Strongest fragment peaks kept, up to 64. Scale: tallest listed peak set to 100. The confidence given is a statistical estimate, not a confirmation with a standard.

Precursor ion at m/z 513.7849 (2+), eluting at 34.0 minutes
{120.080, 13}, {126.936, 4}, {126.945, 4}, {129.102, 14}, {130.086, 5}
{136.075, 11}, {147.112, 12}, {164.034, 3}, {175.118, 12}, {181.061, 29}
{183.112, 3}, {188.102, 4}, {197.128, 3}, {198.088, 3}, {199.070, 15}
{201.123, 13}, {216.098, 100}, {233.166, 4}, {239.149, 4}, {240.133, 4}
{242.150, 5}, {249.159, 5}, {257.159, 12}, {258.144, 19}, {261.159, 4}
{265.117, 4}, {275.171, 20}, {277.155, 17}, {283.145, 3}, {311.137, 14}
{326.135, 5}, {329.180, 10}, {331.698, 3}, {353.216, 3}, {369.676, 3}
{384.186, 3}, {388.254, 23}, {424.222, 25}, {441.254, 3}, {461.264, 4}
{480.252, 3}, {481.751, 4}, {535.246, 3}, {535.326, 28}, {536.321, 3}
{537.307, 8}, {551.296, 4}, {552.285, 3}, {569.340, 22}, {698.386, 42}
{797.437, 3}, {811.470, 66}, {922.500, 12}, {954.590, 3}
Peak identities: 147.112 (y1) | 275.171 (y2) | 388.254 (y3) | 535.326 (y4) | 698.386 (y5) | 811.470 (y6) | 216.098 (b2) | 329.180 (b3) | 129.102 (y1-H2O) | 130.086 (y1-NH3) | 257.159 (y2-H2O) | 258.144 (y2-NH3) | 922.500 (y7-NH3) | 198.088 (b2-H2O) | 199.070 (b2-NH3) | 188.102 (a2) | 233.166 (int(FL-CO)) | 242.150 (int(QL)) | 249.159 (int(LY-CO)) | 261.159 (int(FL)) | 277.155 (int(LY)) | 283.145 (int(YF-CO)) | 311.137 (int(YF)) | 424.222 (int(LYF)) | 537.307 (int(LYFL)) | 552.285 (int(QLYF)) | 120.080 (imm. F) | 136.075 (imm. Y)
Proposed peptide: SQLYFLQK
Est. probability: 99%
Modified residues: none
Elemental formula: C49H75N11O13
Precursor error: +0.6 ppm
Cleavages seen: 6 of 7
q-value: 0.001

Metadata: The sample was digested using trypsin. Fragmentation = HCD.